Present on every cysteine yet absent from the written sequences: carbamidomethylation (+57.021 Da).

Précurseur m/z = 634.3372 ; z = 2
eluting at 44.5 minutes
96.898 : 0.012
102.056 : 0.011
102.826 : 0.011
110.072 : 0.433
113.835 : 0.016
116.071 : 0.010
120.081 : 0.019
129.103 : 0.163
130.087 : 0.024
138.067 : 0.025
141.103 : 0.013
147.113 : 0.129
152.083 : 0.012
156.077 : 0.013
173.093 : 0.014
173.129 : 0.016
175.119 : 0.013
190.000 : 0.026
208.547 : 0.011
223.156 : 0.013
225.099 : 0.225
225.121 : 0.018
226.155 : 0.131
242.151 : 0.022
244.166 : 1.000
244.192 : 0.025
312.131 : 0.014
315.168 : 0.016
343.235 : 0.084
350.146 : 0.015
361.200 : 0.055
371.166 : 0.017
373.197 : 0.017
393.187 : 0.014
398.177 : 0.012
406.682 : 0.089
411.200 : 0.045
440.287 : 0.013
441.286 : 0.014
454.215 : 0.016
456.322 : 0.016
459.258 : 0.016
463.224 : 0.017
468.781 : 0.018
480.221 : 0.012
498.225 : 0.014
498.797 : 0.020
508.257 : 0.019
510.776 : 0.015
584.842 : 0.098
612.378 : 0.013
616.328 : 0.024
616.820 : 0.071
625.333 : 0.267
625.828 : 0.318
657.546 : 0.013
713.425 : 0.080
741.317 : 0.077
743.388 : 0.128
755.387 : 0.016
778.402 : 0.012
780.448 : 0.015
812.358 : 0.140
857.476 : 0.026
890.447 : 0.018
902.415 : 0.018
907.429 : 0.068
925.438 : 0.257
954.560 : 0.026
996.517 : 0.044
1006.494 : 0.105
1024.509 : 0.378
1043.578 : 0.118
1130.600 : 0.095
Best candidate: HSSVSNEALVPK
Confidence: 99%
Modified residues: none; Theoretical neutral mass: 1266.6568 Da; Precursor mass error: +2.4 ppm; Cleavages seen: 9 of 11; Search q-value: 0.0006; From protein: Required for meiotic nuclear division protein 1 homolog (Rmnd1, Q8CI78); Species: Mus musculus; Measured neutral mass: 1266.660 Da
Peaks accounted for:
- 244.17: y2
- 110.07: immonium H
- 1024.51: b10
- 625.83: precursor-NH3^2
- 625.33: precursor-H2O^2
- 925.44: b9
- 225.10: b2
- 129.10: y1-H2O
- 812.36: b8
- 226.16: y2-H2O
- 147.11: y1
- 1043.58: y10
- 1006.49: b10-H2O
- 1130.60: y11
- 406.68: b8^2
- 343.24: y3
- 741.32: b7
- 907.43: b9-H2O
- 411.20: b4
- 996.52: a10
- 857.48: y8
- 130.09: y1-NH3
- 371.17: b7^2
- 463.22: b9^2
- 454.22: b9-H2O^2
- 456.32: y4
- 393.19: b4-H2O
- 312.13: b3
- 480.22: b5-H2O
- 102.06: immonium E

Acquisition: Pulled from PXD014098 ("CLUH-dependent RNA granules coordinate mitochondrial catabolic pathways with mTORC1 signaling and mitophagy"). In terms of species, the sample is from Mus musculus. Sample conditions: material: primary hepatocytes; genotype: liver-specific Cluh knockout. Digestion: trypsin. These are HCD spectra acquired on Q Exactive.